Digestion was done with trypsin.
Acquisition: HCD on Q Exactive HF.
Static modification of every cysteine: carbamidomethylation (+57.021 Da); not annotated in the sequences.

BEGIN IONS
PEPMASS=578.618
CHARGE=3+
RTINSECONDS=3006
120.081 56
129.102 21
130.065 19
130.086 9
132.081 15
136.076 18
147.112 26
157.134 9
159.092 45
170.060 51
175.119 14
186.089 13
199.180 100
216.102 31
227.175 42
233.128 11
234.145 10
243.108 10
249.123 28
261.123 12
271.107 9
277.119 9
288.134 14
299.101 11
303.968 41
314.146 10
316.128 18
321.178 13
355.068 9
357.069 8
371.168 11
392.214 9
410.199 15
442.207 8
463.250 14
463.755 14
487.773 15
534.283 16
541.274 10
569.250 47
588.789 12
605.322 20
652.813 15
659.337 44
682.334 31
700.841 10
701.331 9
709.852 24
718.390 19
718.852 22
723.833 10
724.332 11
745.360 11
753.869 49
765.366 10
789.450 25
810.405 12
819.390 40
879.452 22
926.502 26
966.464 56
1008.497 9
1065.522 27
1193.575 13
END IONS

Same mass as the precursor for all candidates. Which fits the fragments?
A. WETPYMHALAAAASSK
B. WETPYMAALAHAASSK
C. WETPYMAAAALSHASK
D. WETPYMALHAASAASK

The answer is A, WETPYMHALAAAASSK. The b and y ions that match come to 13 for A, 10 for B, 7 for C and 10 for D.

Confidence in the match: 0.99
Fragment assignments:
m/z 159.092: W immonium
m/z 659.337: y13 2+
m/z 147.112: y1
m/z 926.502: y10
m/z 789.450: y9
m/z 709.852: y14 2+
m/z 129.102: y1-H2O
m/z 605.322: y7
m/z 316.128: b2
m/z 136.076: Y immonium
m/z 534.283: y6
m/z 463.755: y10 2+
m/z 288.134: a2
m/z 463.250: y5
m/z 321.178: y3
m/z 234.145: y2
m/z 700.841: y14-H2O 2+
m/z 765.366: y15-H2O 2+
m/z 392.214: y4
m/z 701.331: y14-NH3 2+
m/z 130.086: y1-NH3
Looks chimeric with: LLANQQVFHISCFR, charge 3, m/z 578.31; its peaks: y1 175.119, b2 227.175, y4 569.250, y5 682.334, y6 819.390, y7 966.464, y8 1065.522